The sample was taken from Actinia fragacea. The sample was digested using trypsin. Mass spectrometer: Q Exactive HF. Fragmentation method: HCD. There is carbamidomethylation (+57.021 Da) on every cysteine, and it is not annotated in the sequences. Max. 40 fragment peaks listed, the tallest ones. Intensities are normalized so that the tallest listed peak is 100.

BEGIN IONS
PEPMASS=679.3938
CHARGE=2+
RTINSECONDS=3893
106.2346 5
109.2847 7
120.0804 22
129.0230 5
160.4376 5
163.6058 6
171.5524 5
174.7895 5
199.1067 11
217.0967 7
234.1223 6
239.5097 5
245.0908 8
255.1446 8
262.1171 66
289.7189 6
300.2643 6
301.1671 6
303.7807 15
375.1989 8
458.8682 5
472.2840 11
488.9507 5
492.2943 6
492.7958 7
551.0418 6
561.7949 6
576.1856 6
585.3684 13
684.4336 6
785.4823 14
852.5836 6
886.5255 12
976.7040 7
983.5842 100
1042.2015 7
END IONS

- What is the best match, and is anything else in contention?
  FNIPTTVLPSIR
Est. probability: 0.99

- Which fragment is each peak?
  983.5842 is y9 | 262.1171 is b2 | 120.0804 is immonium F | 785.4823 is y7 | 585.3684 is y5 | 886.5255 is y8 | 472.2840 is y4 | 199.1067 is internal-PT | 375.1989 is b3 | 245.0908 is b2-NH3 | 492.7958 is y9 2+ M+1 | 492.2943 is y9 2+ | 684.4336 is y6 | 234.1223 is a2

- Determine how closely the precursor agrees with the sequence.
  The m/z should be 679.3955 in theory, so the error is -2.6 ppm.

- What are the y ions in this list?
  y4, y5, y6, y7, y8 and y9.

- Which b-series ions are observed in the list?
  b2 and b3.